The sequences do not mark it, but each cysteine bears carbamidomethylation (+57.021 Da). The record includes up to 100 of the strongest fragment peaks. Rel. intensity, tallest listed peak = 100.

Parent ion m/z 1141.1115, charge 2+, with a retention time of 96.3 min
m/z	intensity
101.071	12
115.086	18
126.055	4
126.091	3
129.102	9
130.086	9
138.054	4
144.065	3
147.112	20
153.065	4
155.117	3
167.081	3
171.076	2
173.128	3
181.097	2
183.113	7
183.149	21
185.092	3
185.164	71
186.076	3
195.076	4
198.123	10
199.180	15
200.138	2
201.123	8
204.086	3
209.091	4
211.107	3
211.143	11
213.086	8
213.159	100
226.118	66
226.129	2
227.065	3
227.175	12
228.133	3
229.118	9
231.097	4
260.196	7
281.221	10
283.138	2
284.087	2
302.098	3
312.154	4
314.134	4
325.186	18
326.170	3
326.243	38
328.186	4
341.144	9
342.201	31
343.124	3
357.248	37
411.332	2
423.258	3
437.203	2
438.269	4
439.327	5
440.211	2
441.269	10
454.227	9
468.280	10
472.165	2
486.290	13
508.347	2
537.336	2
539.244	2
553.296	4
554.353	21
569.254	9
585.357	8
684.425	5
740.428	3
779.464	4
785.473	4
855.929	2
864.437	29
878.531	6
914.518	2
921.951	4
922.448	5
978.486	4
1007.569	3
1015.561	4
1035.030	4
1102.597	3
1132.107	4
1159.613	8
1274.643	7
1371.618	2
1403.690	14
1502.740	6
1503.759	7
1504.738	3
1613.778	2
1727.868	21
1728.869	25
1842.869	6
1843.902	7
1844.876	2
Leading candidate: LVILDPQVEDGSTETVVEPLK - 99%
Modified residues: none | Explained intensity: 86% | Bonds covered: 18 of 20 | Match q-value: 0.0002 | Taxon: Brugia malayi | Observed mass: 2280.208 Da
Assignments: {"Imm-Q": 101.071, "y1-H2O": 129.102, "y1-NH3": 130.086, "y1": 147.112, "int. TV-CO": 173.128, "int. TV-H2O": 183.113, "int. PL-CO": 183.149, "int. DP-CO": 185.092, "a2": 185.164, "int. PQ-CO": 198.123, "int. IL-CO": 199.180, "int. QV-CO": 200.138, "int. TV": 201.123, "int. PL": 211.143, "int. DP": 213.086, "b2": 213.159, "int. PQ": 226.118, "int. IL": 227.175, "int. QV": 228.133, "int. LD": 229.118, "int. TE": 231.097, "y2": 260.196, "int. EDG-H2O": 284.087, "int. EDG": 302.098, "int. PQV": 325.186, "int. LDP": 326.170, "b3": 326.243, "int. VVE": 328.186, "int. DPQ": 341.144, "int. ILD": 342.201, "y3": 357.248, "a4": 411.332, "b4": 439.327, "int. DPQV": 440.211, "int. VILD": 441.269, "int. LDPQ": 454.227, "y4-H2O": 468.280, "y4": 486.290, "b5": 554.353, "int. PQVED": 569.254, "y5": 585.357, "y6": 684.425, "b7": 779.464, "y7": 785.473, "y16-NH3 2+": 855.929, "y16 2+": 864.437, "b8": 878.531, "y8": 914.518, "y17 2+": 921.951, "y17 2+ iso1": 922.448, "y18 2+": 978.486, "b9": 1007.569, "y9": 1015.561, "y19 2+": 1035.030, "y10": 1102.597, "parent-H2O 2+": 1132.107, "y11": 1159.613, "y12": 1274.643, "y13": 1403.690, "y14": 1502.740, "y15-NH3": 1613.778, "y16": 1727.868, "y16 iso1": 1728.869, "y17": 1842.869}

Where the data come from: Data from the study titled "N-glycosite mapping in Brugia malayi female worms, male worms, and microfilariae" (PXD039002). The sample derives from Brugia malayi. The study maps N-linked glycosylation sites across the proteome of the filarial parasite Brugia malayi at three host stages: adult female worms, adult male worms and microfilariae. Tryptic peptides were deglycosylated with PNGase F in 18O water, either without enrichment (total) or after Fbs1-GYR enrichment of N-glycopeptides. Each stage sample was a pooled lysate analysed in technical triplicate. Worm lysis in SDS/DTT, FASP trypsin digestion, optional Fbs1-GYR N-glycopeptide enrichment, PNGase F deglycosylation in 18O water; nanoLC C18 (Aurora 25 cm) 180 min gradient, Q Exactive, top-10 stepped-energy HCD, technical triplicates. For digestion, trypsin was used. Spectra were recorded on Q Exactive using HCD fragmentation.